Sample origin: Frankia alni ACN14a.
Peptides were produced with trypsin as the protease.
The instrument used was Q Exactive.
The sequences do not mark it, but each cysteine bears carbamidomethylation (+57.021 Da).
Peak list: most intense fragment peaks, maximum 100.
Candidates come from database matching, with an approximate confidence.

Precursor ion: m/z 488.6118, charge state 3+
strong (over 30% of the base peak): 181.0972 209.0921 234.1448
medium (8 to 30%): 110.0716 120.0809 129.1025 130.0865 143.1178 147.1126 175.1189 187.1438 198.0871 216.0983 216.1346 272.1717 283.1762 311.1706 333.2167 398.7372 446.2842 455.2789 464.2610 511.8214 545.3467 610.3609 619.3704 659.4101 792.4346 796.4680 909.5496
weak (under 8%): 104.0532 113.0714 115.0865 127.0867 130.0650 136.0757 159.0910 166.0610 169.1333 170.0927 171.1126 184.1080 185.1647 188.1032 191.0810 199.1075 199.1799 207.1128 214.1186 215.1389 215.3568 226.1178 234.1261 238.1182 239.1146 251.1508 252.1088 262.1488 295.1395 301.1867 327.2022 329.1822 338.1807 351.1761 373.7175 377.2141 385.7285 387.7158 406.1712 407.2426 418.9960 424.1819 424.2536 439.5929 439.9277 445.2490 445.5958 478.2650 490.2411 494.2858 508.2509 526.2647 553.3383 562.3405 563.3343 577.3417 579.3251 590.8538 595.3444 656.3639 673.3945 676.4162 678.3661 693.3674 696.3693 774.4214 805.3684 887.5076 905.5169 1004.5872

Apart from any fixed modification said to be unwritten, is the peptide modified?
None.

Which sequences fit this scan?
EPGGTIIHNVIVSK
Confidence in the match: 99%
Lower-ranked matches: n/a

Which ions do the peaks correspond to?
209.0921 = b_2-H2O+, 234.1448 = y_2+, 129.1025 = y_1-H2O+, 398.7372 = y_7++, 796.4680 = y_7+, 110.0716 = imm. H, 147.1126 = y_1+, 659.4101 = y_6+, 619.3704 = y_12++, 455.2789 = y_8++, 333.2167 = y_3+, 909.5496 = y_8+, 216.0983 = int GGT, 130.0865 = y_1-NH3+, 511.8214 = y_9++, 464.2610 = int IHNV, 216.1346 = y_2-H2O+, 610.3609 = y_12-H2O++, 198.0871 = int GGT-H2O, 329.1822 = int GGTI, 251.1508 = int IH, 327.2022 = int NVI, 562.3405 = y_10++, 199.1075 = a_2+, 445.5958 = y_13+++, 215.1389 = y_4-NH3++, 351.1761 = int HNV, 424.1819 = b_5-H2O+, 590.8538 = y_11++, 252.1088 = int HN, 553.3383 = y_10-H2O++, 214.1186 = int NV